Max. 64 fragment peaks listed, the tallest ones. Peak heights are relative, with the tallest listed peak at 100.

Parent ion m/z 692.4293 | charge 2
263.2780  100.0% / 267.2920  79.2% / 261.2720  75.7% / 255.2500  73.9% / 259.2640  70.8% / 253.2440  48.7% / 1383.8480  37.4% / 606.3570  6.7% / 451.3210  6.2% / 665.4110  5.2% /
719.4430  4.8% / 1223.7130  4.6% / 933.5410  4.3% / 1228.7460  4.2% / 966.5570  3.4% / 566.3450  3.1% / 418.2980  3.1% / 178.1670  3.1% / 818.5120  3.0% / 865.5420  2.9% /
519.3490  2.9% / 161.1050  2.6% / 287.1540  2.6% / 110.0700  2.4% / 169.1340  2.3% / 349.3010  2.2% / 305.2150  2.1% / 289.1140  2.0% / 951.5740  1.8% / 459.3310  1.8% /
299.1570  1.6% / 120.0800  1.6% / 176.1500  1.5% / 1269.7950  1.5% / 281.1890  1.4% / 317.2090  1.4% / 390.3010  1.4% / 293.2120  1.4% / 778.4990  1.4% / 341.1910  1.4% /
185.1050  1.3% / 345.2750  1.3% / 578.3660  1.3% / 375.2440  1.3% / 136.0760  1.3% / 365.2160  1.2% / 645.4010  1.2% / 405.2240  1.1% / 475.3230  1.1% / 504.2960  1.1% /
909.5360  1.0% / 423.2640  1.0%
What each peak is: y(1) +K[TMTpro] = 451.32; y(2) +D = 566.35; y(3) +V = 665.41; y(4) +I = 778.50; y(5) +M = 909.54; y(6) +G = 966.56; b(1) +[TMTpro]-L = 418.30; b(2) +G = 475.32; b(3) +M = 606.36; b(4) +I = 719.44; b(5) +V = 818.51; b(6) +D = 933.54; a(1) = 390.30; a(3) = 578.37; prec = 1383.85; whole tag = 305.22
Rank 1: [TMTpro]-LGMIVDK[TMTpro] (good, 90%)
Modifications: a TMTpro tag on the N-terminus and a TMTpro tag on K7
Molecular formula: C50[13C]14H112N10[15N]4O16S
Calculated mass: 1382.8453 Da
Precursor mass error: -0.9 ppm
Share of listed intensity explained: 14%
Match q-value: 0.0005
Protein's organism: Cricetulus griseus
Precursor neutral mass: 1382.844 Da
Residues whose order the peaks leave open: none

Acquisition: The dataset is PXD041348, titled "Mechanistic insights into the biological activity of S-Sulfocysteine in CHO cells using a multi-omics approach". Sampled organism(s): Cricetulus griseus. Recorded for this sample: run type: fraction series; strain: CHO-K1 GS; material: cells; extract: tryptic peptides, high pH reversed-phase fraction; fraction: fraction 4. Protease: trypsin. Spectra were acquired on timsTOF Pro.